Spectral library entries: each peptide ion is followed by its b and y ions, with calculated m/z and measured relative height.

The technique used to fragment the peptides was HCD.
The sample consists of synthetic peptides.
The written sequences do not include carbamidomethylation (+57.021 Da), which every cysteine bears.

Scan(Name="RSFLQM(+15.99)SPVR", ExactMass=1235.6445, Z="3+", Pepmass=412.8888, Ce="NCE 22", peaks=[(175.119, 11, "y1"), (186.124, 10, "y3++"), (229.640, 5, "y4++"), (244.140, 2, "b2"), (252.650, 11, "b4++"), (274.187, 6, "y2"), (303.157, 11, "y5++"), (316.679, 26, "b5++"), (367.187, 9, "y6++"), (371.240, 70, "y3"), (390.197, 35, "b6++"), (391.209, 92, "b3"), (423.729, 1, "y7++"), (433.713, 2, "b7++"), (458.272, 95, "y4"), (497.263, 2, "y8++"), (504.293, 100, "b4"), (605.308, 82, "y5"), (632.352, 59, "b5"), (733.366, 13, "y6"), (779.387, 5, "b6"), (866.419, 2, "b7")])

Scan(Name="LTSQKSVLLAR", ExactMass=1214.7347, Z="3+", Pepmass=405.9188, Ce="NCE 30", peaks=[(175.119, 23, "y1"), (215.139, 17, "b2"), (246.156, 21, "y2"), (359.240, 47, "y3"), (393.763, 12, "y7++"), (457.793, 3, "y8++"), (472.324, 56, "y4"), (501.309, 27, "y9++"), (521.319, 2, "b10++"), (551.833, 34, "y10++"), (558.325, 2, "b5"), (571.393, 28, "y5"), (645.357, 6, "b6"), (658.425, 100, "y6"), (744.425, 4, "b7"), (786.520, 52, "y7"), (914.578, 6, "y8")])

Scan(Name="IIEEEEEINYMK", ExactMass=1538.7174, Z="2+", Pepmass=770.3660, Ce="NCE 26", peaks=[(147.113, 7, "y1"), (227.175, 52, "b2"), (278.153, 8, "y2"), (356.218, 13, "b3"), (441.217, 9, "y3"), (485.261, 7, "b4"), (555.260, 22, "y4"), (614.303, 4, "b5"), (657.282, 6, "y10++"), (668.344, 13, "y5"), (713.824, 8, "y11++"), (743.346, 3, "b6"), (797.386, 14, "y6"), (872.388, 7, "b7"), (926.429, 23, "y7"), (985.472, 3, "b8"), (1055.471, 26, "y8"), (1099.515, 2, "b9"), (1184.514, 34, "y9"), (1262.579, 2, "b10"), (1313.557, 100, "y10"), (1426.641, 8, "y11")])

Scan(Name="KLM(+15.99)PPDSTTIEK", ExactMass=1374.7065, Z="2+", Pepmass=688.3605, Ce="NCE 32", peaks=[(147.113, 18, "y1"), (242.186, 6, "b2"), (276.155, 14, "y2"), (389.222, 21, "b3"), (445.727, 4, "y8++"), (490.287, 5, "y4"), (494.244, 17, "b9++"), (567.771, 6, "y10++"), (591.335, 3, "y5"), (615.308, 1, "b11++"), (678.367, 8, "y6"), (698.354, 6, "b6"), (785.386, 1, "b7"), (793.394, 3, "y7"), (886.434, 4, "b8"), (890.447, 24, "y8"), (987.499, 100, "y9"), (1100.566, 3, "b10"), (1134.535, 7, "y10"), (1229.608, 3, "b11"), (1247.619, 4, "y11")])

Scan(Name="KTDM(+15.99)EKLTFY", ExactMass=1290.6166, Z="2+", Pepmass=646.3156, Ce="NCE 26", peaks=[(182.081, 17, "y1"), (230.150, 8, "b2"), (329.150, 67, "y2"), (345.177, 14, "b3"), (430.197, 11, "y3"), (431.721, 3, "b7++"), (482.244, 22, "b8++"), (492.212, 3, "b4"), (543.281, 4, "y4"), (555.779, 100, "b9++"), (582.268, 2, "y9++"), (621.255, 14, "b5"), (671.376, 6, "y5"), (749.350, 15, "b6"), (800.419, 3, "y6"), (862.434, 21, "b7"), (947.454, 8, "y7"), (963.482, 30, "b8"), (1062.481, 11, "y8"), (1110.550, 5, "b9"), (1163.529, 17, "y9")])

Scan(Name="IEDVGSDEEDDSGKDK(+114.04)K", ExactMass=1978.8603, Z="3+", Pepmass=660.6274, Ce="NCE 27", peaks=[(147.113, 1, "y1"), (243.134, 31, "b2"), (358.161, 27, "b3"), (388.717, 2, "y6++"), (389.251, 13, "y2"), (446.230, 1, "y7++"), (457.229, 4, "b4"), (504.278, 3, "y3"), (568.265, 2, "y9++"), (632.786, 5, "y10++"), (689.394, 2, "y5"), (690.300, 7, "y11++"), (733.816, 15, "y12++"), (762.326, 87, "y13++"), (776.426, 5, "y6"), (796.316, 1, "b15++"), (811.861, 28, "y14++"), (869.374, 100, "y15++"), (891.453, 4, "y7"), (933.895, 32, "y16++"), (1006.480, 4, "y8"), (1264.565, 1, "y10")])

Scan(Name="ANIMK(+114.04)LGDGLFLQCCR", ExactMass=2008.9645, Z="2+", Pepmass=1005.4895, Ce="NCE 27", peaks=[(175.119, 4, "y1"), (186.087, 13, "b2"), (299.171, 33, "b3"), (335.150, 6, "y2"), (430.212, 7, "b4"), (495.180, 17, "y3"), (623.239, 24, "y4"), (672.350, 17, "b5"), (736.323, 21, "y5"), (785.434, 23, "b6"), (790.887, 15, "y12++"), (842.455, 4, "b7"), (856.407, 19, "y13++"), (883.391, 29, "y6"), (912.950, 11, "y14++"), (957.482, 11, "b8"), (996.475, 23, "y7"), (1053.497, 39, "y8"), (1127.588, 8, "b10"), (1168.524, 19, "y9"), (1225.545, 100, "y10"), (1274.656, 7, "b11"), (1338.629, 65, "y11"), (1387.740, 8, "b12"), (1515.799, 4, "b13"), (1580.767, 15, "y12"), (1711.808, 6, "y13")])

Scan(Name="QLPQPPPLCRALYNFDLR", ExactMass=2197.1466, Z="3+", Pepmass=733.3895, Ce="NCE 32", peaks=[(175.119, 3, "y1"), (242.150, 9, "b2"), (288.203, 40, "y2"), (339.203, 3, "b3"), (664.341, 1, "y5"), (769.401, 7, "y12++"), (817.927, 16, "y13++"), (827.405, 1, "y6"), (866.454, 100, "y14++"), (930.483, 4, "y15++"), (979.009, 57, "y16++")])

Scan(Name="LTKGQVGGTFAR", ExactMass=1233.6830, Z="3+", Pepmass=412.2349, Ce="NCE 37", peaks=[(175.119, 45, "y1"), (197.116, 2, "y3++"), (215.139, 7, "b2"), (246.156, 29, "y2"), (247.640, 2, "y4++"), (343.234, 2, "b3"), (393.224, 44, "y3"), (400.255, 4, "b4"), (494.272, 17, "y4"), (495.274, 3, "b10++"), (510.783, 7, "y10++"), (528.314, 13, "b5"), (551.294, 43, "y5"), (561.307, 2, "y11++"), (608.315, 100, "y6"), (707.383, 22, "y7"), (835.442, 6, "y8"), (892.464, 46, "y9")])

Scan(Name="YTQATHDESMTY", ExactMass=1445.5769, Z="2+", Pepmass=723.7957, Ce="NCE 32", peaks=[(182.081, 100, "y1"), (265.118, 35, "b2"), (283.129, 99, "y2"), (393.177, 8, "b3"), (414.169, 1, "y3"), (464.214, 5, "b4"), (473.699, 4, "b8++"), (492.192, 4, "y8++"), (501.201, 1, "y4"), (517.215, 5, "b9++"), (565.262, 4, "b5"), (582.735, 1, "b10++"), (633.259, 4, "b11++"), (702.321, 11, "b6"), (817.348, 26, "b7"), (882.330, 10, "y7"), (946.390, 32, "b8"), (983.378, 13, "y8"), (1033.422, 70, "b9"), (1054.415, 3, "y9"), (1164.463, 26, "b10"), (1182.473, 2, "y10"), (1265.510, 5, "b11"), (1283.521, 1, "y11")])